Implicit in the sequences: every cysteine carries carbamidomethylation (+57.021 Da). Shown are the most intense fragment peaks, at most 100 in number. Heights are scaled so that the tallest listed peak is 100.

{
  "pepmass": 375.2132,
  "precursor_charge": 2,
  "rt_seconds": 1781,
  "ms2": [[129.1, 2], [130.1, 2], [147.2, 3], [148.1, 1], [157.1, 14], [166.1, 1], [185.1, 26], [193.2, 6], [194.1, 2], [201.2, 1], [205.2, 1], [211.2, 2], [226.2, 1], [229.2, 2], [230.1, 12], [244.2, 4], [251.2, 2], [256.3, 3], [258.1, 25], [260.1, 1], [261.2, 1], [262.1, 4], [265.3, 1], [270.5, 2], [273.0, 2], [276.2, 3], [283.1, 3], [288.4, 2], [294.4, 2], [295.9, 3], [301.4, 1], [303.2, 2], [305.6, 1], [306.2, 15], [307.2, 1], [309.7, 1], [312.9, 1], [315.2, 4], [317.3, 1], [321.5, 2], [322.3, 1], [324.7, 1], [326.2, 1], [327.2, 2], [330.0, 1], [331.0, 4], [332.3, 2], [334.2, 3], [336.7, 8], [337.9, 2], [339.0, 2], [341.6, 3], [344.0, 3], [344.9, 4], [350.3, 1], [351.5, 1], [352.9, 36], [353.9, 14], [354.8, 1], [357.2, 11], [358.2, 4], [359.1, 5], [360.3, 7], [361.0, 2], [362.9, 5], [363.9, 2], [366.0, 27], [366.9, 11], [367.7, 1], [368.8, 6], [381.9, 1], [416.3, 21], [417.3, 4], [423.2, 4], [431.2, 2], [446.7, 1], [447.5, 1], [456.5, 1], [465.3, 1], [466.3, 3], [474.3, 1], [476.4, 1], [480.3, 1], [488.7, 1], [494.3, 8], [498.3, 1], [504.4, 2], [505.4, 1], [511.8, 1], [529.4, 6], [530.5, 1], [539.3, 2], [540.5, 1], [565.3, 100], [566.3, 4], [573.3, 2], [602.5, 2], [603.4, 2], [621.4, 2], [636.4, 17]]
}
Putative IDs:
* LAAAFEK, confident
Chemical formula: C35H56N8O10 | Calculated mass: 748.4119 Da | Matched intensity: 44% | Bonds covered: 6 of 6 | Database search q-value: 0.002 | Protein: Melibiose/raffinose/stachyose-binding protein MelE (melE, O34335) | Protein positions: 51-57 | Observed mass: 748.412 Da | Order not fixed by the main ion series: none
Peak labels:
y1: 147.2
a2: 157.1
b2: 185.1
b3: 256.3
y2-H2O: 258.1
y2: 276.2
b4: 327.2
prec-H2O(2+): 366.0
y3: 423.2
y4: 494.3
y5: 565.3
y5 13C: 566.3
b6: 603.4
y6: 636.4

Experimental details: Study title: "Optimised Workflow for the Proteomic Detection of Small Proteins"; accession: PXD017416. organism=Bacillus subtilis subsp. subtilis str. 168. The sample: strain: 168 trp+; material: cells; extract: Lys-C digest; method: LTQ Orbitrap Elite, CID. The technique used to fragment the peptides was CID. MS2 resolution: low (0.5 m/z tolerance).